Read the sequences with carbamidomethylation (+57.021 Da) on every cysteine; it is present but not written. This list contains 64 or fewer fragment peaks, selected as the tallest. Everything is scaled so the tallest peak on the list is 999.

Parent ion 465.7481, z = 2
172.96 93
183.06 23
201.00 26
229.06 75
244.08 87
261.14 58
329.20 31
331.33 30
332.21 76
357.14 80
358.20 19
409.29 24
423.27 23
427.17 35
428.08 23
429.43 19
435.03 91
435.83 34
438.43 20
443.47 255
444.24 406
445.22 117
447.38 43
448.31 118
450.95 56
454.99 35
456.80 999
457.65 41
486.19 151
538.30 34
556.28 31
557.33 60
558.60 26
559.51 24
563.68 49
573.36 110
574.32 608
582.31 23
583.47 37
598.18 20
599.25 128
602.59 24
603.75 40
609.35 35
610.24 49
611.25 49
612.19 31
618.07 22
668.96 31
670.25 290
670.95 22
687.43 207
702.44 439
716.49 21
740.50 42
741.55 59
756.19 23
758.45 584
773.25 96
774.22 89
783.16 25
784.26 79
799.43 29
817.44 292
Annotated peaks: 172.96 is b1 | 244.08 is b2 | 261.14 is y2 | 329.20 is a3 | 332.21 is y3 | 357.14 is b3 | 358.20 is b3+i | 445.22 is y4 | 456.80 is parent-18^2 | 486.19 is b4 | 556.28 is y5-18 | 557.33 is y5-17 | 574.32 is y5 | 599.25 is b5 | 670.25 is b6 | 687.43 is y6 | 740.50 is y7-18 | 758.45 is y7 | 784.26 is b7
Possible identities:
1. [Carbamyl]-EAIEIANK | fairly confident, 90%
Modifications: carbamylation on the N-terminus | Monoisotopic mass: 929.4818 Da | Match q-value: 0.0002 | Measured neutral mass: 929.482 Da

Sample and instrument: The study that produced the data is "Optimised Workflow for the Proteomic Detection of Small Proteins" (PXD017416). Organism(s): Bacillus subtilis subsp. subtilis str. 168. Conditions of this sample: strain: 168 trp+; material: cells; extract: Lys-C digest; method: LTQ Orbitrap Elite, CID. Fragmentation by CID. Fragment tolerance: 0.5 m/z.